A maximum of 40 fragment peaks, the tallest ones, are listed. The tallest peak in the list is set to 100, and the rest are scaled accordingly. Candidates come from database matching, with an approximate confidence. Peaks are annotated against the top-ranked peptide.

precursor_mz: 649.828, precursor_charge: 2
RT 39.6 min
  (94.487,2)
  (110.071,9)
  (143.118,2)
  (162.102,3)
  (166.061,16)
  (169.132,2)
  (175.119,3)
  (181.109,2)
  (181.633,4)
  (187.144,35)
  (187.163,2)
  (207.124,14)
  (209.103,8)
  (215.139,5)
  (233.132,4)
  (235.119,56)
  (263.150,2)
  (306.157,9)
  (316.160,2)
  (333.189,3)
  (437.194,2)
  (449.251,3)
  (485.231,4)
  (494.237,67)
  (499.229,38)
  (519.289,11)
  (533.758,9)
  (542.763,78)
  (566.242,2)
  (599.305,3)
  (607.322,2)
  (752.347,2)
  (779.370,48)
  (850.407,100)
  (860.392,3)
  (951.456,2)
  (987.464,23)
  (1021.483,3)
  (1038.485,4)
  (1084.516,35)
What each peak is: y1 +R 175.119; y3 +TG 333.189; y5 +SV 519.289; y7 +ME 779.370; y8 +A 850.407; y9 +H 987.464; y9++ 494.237; y10 +P 1084.516; y10++ 542.763; y11++ +L 599.305; b2 +TL 215.139; b4 +PH 449.251; y3-NH3 316.160; y9-H2O++ 485.231; y10-H2O++ 533.758; a2 187.144; internal-HA-CO 181.109; internal-PH-CO 207.124; internal-HA 209.103; internal-PH 235.119; internal-PHA 306.157; internal-PHAM 437.194; internal-PHAME 566.242; immonium H 110.071
Top hit: TLPHAMESVTGR
Estimated probability: 99%
Calculated monoisotopic mass: 1297.6449 Da
Neutral mass: 1297.641 Da
Order not shown by the fragments: M6-E7, S8-V9, T10-G11

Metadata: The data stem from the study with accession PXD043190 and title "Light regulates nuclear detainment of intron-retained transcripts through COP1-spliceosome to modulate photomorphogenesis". The biological material was derived from Arabidopsis thaliana. Experimental condition: genotype: DCS2 overexpression (YFP tag); treatment: immunoprecipitation bait DCS2 (YFP tag). Digested with trypsin. Fragmentation was carried out by HCD, with Orbitrap Fusion as the instrument.